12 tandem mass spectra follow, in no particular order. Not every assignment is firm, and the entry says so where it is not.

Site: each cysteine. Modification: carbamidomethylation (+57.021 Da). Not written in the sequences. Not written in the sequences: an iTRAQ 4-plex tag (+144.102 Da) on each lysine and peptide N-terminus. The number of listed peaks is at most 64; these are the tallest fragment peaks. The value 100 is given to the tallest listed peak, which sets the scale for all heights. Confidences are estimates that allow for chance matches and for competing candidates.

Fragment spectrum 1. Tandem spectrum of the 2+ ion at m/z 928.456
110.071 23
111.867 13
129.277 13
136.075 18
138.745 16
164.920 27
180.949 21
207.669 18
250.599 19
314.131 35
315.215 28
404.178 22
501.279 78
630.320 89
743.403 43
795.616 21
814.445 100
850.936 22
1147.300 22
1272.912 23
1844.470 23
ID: none found

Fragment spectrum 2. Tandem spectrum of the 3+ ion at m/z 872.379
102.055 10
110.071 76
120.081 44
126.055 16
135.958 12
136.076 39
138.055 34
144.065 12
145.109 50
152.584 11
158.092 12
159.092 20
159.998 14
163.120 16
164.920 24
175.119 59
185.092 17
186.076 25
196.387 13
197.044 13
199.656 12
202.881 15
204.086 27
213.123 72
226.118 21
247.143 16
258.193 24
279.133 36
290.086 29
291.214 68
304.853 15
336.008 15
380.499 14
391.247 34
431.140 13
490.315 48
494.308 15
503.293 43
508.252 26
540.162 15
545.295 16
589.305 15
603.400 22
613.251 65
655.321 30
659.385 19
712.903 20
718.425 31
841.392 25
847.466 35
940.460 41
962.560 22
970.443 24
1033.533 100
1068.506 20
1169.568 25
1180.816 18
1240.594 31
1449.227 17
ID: none found

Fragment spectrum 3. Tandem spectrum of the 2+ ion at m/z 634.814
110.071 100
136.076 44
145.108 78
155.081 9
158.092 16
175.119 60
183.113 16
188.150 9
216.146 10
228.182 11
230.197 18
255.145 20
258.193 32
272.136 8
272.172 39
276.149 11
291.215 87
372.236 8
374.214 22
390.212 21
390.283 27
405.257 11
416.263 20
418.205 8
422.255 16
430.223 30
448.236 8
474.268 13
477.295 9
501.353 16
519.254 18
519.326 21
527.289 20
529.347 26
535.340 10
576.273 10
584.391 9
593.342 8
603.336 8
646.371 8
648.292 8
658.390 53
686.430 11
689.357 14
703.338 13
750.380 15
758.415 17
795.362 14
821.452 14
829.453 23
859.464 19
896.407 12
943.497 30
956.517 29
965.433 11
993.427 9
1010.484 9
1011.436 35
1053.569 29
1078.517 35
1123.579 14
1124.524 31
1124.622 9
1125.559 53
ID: unidentified

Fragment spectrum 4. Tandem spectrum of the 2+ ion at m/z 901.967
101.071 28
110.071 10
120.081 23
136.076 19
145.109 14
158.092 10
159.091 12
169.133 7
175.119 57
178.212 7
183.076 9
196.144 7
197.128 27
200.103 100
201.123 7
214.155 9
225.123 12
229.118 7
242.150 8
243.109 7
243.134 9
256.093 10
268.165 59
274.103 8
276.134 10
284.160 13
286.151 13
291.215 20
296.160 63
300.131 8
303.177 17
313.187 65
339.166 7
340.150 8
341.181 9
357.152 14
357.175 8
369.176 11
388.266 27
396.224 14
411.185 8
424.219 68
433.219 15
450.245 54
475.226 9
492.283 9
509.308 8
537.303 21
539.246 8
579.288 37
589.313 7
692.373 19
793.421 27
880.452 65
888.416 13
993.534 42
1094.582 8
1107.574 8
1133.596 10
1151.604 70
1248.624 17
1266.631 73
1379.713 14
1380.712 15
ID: not identified

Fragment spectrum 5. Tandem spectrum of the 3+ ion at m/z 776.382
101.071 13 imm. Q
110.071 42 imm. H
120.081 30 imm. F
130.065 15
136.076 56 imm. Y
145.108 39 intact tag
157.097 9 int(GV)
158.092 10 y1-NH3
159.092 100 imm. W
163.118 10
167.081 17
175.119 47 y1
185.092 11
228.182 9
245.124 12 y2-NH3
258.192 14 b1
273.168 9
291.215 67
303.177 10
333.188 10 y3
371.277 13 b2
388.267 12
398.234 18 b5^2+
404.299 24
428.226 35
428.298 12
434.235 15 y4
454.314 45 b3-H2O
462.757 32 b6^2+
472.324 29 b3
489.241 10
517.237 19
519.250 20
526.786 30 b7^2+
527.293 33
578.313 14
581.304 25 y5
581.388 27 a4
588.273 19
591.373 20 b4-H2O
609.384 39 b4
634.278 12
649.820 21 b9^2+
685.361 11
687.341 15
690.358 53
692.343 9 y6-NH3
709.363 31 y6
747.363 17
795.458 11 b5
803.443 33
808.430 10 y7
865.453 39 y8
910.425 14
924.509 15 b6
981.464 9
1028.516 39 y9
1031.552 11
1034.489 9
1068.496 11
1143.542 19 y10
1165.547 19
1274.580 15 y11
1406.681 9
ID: LLTHWEQMDYGVQFTASR with an M+1 precursor
Match confidence: 90%
Elemental formula: C102[13C]3H156N27[15N]O30S

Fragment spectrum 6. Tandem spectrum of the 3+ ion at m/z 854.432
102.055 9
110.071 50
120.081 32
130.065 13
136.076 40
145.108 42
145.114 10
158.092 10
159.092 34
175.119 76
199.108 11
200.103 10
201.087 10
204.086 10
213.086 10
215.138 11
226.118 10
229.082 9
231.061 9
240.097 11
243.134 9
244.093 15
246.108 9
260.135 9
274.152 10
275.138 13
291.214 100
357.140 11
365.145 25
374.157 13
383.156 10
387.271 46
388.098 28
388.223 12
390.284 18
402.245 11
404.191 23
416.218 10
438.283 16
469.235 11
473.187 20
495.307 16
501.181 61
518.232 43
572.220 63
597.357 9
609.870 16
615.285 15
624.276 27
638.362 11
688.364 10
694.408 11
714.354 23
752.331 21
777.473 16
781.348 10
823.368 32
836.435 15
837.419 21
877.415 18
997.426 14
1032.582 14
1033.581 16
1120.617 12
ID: unknown

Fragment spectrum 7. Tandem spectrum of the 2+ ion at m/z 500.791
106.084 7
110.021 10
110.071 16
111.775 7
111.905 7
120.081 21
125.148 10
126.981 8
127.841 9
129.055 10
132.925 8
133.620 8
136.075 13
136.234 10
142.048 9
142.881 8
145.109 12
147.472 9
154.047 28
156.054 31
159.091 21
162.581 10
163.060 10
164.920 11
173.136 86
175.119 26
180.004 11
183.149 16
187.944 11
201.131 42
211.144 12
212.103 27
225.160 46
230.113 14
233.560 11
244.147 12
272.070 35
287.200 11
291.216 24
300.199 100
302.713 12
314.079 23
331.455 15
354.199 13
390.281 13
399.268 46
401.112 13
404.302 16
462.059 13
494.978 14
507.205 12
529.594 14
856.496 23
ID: not identified

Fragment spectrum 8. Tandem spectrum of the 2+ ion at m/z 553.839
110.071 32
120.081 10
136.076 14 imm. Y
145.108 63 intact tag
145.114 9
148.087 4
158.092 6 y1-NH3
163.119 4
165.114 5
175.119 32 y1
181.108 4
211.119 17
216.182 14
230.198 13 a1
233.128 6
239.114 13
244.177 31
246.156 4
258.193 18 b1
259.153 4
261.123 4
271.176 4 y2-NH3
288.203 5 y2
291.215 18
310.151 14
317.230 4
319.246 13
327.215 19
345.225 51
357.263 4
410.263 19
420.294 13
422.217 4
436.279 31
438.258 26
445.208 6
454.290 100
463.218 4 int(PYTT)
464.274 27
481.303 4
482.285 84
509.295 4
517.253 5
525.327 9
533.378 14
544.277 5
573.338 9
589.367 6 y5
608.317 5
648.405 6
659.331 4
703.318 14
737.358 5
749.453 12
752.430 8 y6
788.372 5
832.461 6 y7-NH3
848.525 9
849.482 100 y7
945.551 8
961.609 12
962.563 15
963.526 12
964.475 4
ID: IPYTTVLR
Match confidence: 80%

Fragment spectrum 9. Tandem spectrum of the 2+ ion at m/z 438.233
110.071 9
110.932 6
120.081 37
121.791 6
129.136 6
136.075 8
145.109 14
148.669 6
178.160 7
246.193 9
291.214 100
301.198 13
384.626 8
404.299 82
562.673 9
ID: no confident match

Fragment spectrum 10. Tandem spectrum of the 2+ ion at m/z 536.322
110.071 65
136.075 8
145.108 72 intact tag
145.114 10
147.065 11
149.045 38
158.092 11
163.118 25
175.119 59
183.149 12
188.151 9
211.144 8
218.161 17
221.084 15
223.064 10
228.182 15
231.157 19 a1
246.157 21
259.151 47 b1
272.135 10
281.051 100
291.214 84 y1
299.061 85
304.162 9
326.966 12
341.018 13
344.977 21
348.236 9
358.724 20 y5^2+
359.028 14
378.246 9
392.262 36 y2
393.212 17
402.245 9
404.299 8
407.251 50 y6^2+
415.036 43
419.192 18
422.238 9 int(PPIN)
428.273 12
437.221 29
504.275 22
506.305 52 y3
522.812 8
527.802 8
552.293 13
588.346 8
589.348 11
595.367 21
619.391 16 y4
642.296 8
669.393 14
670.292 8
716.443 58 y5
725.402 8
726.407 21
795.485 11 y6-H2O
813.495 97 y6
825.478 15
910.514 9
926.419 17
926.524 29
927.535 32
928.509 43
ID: NPPINTK
Match confidence: 95%
Elemental formula: C42[13C]6H82N12[15N]2O13

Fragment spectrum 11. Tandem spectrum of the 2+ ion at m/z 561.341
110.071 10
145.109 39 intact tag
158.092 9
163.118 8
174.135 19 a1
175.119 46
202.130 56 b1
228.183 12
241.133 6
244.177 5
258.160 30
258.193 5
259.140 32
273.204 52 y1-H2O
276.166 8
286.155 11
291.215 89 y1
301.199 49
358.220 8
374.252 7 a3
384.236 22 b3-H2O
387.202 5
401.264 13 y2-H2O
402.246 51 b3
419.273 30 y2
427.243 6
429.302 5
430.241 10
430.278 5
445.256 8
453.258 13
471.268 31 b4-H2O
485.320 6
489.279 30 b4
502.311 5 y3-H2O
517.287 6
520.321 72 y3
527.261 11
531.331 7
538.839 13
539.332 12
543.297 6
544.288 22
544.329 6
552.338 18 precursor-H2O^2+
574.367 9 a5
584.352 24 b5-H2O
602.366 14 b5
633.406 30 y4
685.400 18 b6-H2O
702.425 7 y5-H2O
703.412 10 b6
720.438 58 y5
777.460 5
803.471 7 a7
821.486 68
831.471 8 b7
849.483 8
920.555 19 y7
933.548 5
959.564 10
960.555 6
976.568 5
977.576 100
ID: GLSSLTQK
Match confidence: 50%

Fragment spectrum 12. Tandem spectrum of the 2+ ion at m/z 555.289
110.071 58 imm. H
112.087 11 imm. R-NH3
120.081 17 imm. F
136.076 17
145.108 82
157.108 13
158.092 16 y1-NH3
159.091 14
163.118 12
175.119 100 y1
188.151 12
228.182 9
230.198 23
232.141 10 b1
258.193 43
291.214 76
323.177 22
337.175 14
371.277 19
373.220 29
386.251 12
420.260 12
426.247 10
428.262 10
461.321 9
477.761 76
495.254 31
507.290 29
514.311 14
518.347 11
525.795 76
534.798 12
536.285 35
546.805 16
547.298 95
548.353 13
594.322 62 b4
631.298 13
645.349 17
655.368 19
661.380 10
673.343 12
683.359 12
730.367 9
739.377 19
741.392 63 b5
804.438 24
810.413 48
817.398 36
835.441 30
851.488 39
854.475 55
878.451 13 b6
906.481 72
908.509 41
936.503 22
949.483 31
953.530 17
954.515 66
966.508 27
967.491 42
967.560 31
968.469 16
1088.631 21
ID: SQHPFHGR
Match confidence: 40%

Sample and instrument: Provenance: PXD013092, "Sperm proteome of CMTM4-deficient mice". Organism(s): Mus musculus. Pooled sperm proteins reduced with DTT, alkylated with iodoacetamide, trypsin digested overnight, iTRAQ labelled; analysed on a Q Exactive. The proteins were cleaved with trypsin. Mass spectrometer: Q Exactive.